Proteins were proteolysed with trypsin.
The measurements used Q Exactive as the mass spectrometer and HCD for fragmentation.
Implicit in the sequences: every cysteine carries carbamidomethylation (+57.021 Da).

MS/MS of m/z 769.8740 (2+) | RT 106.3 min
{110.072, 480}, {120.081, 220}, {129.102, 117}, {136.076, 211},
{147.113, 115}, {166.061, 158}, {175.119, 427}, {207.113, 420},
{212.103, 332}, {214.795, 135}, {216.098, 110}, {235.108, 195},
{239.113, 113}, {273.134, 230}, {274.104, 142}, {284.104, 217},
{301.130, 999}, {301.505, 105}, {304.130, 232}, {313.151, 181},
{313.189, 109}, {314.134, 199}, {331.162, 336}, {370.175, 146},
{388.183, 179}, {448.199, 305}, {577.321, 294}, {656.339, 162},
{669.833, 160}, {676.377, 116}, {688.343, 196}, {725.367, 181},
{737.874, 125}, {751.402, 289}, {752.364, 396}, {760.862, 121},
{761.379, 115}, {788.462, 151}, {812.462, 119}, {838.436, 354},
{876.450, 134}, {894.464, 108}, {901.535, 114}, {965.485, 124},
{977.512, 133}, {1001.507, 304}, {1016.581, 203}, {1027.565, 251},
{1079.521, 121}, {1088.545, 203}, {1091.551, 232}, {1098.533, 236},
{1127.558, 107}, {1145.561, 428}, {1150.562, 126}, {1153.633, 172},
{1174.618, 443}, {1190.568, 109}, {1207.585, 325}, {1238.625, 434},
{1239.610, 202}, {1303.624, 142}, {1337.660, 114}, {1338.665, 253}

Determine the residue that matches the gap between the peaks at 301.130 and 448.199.
Observed 147.069, residue mass 147.068, matched to phenylalanine (F).

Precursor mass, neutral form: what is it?
The expression (m/z − 1.00728) × 2 evaluates to 1537.733 Da.

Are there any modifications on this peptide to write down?
Yes. What should be reported: oxidation on M9.

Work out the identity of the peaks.
175.119 is y1 +R, 876.450 is y8, 977.512 is y9 +T, 1091.551 is y10 +N, 1238.625 is y11 +F, 688.343 is y12²⁺ +H, 301.130 is b2 +YH, 448.199 is b3 +F, 812.462 is y8-CH4SO, 1174.618 is y11-CH4SO, 273.134 is a2, 737.874 is precursor-CH4SO²⁺, 760.862 is precursor-H2O²⁺, 110.072 is immonium H, 120.081 is immonium F, 136.076 is immonium Y

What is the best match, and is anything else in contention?
YHFNTGLLM(+15.99)AEAR
Assignment confidence: 99%
Could also be: n/a